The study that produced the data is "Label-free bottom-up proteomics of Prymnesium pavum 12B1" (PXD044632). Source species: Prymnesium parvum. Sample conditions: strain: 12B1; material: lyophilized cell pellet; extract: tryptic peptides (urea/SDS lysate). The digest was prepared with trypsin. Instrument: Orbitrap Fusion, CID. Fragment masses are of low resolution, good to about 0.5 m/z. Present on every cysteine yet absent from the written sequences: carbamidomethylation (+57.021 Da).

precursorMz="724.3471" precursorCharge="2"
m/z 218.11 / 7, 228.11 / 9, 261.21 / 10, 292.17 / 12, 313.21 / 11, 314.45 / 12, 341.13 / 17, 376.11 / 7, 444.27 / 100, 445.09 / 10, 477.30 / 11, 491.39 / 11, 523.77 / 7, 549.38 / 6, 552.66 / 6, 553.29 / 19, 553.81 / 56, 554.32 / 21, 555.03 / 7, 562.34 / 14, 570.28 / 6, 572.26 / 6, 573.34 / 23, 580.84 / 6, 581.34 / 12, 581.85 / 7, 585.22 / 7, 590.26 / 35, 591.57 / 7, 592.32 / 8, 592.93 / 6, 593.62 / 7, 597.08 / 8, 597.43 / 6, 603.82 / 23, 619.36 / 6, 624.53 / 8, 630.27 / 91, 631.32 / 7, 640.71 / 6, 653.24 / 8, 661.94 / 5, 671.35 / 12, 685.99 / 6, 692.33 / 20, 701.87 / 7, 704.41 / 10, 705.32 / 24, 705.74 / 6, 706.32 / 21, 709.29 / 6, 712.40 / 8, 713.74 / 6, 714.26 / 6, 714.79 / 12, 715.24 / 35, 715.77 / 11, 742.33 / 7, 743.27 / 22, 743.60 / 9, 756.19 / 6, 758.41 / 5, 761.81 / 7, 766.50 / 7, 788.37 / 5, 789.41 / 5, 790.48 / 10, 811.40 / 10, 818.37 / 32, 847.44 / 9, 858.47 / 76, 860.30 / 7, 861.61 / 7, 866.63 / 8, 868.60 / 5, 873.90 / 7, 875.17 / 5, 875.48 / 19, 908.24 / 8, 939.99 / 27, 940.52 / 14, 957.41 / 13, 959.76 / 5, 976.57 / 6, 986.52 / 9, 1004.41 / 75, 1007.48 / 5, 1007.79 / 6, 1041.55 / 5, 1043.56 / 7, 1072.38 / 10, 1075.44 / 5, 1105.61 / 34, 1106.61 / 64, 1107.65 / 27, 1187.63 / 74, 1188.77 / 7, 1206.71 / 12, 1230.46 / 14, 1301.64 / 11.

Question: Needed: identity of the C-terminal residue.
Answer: K = lysine.

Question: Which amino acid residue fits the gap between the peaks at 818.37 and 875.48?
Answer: Gap of 57.11 observed, consistent with residue mass 57.02 for glycine (G).

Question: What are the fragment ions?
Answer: y2 +AK (218.11) | y4 +PE (444.27) | y5 +E (573.34) | y6 +G (630.27) | y7 +L (743.27) | y8 +D (858.47) | y9 +V (957.41) | y10 +D (1072.38) | y11 +D (1187.63) | b2 +FL (261.21) | b3 +D (376.11) | b5 +DV (590.26) | b6 +D (705.32) | b7 +L (818.37) | b8 +G (875.48) | b9 +E (1004.41) | b11 +PE (1230.46) | b12 +A (1301.64) | b5-18 (572.26) | b9-18 (986.52) | a5 (562.34) | a8 (847.44) | precursor-18^2+ (715.24) | y4 isotope (445.09) | y6 isotope (631.32) | y11 isotope (1188.77)

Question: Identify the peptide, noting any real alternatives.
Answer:
- FLDDVDLGEPEAK [secure, 99%]

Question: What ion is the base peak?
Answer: At m/z 444.27 the ion is y4, which denotes the last 4 residues (PEAK), charge 1+.